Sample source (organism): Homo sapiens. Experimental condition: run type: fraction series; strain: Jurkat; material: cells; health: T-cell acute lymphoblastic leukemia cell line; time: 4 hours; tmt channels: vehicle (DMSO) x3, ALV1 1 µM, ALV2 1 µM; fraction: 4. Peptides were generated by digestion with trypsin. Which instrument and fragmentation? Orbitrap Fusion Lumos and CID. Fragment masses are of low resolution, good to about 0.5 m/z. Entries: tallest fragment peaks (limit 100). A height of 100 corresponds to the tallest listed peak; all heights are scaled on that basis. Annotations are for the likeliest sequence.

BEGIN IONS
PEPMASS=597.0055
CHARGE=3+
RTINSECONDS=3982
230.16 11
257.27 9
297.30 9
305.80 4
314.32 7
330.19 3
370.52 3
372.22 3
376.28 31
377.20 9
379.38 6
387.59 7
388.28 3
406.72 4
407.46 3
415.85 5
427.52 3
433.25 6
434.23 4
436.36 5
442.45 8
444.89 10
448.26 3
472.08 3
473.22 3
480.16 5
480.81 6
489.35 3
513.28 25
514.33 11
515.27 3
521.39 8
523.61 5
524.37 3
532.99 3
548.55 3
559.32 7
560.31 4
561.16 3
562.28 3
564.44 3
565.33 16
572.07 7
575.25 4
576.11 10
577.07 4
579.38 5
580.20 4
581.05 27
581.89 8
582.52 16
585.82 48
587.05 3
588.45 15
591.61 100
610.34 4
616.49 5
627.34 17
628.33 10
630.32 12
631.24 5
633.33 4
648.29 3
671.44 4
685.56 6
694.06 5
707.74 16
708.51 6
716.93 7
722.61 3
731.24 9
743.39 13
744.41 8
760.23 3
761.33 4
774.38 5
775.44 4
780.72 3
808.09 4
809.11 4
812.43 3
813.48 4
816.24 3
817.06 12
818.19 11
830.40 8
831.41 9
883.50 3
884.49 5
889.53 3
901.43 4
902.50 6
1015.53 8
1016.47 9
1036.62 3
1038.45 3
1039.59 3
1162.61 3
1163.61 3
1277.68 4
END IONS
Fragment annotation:
| m/z | ion |
|---|---|
| 257.27 | y2(2+) |
| 376.28 | y1 |
| 377.20 | y1 13C |
| 444.89 | y5(2+) |
| 513.28 | y2 |
| 514.33 | y2 13C |
| 559.32 | b3 |
| 610.34 | y3-NH3 |
| 627.34 | y3 |
| 630.32 | b4 |
| 631.24 | b4 13C |
| 707.74 | b11(2+) |
| 731.24 | y11(2+) |
| 743.39 | b5 |
| 774.38 | y4 |
| 812.43 | b6-H2O |
| 830.40 | b6 |
| 883.50 | b7-H2O |
| 901.43 | b7 |
| 1015.53 | b8 |
| 1162.61 | b9 |
First choice: (tmt)-VTEALSANFNHK(tmt) (almost certain)
PTMs: a TMT 6/10/11-plex tag on the N-terminus and a TMT 6/10/11-plex tag on K12; Chemical formula: C74[13C]8H131N19[15N]2O23; Precursor mass error: +0.6 ppm; Intensity explained: 27%; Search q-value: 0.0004; Taxon: Homo sapiens; Measured neutral mass: 1787.995 Da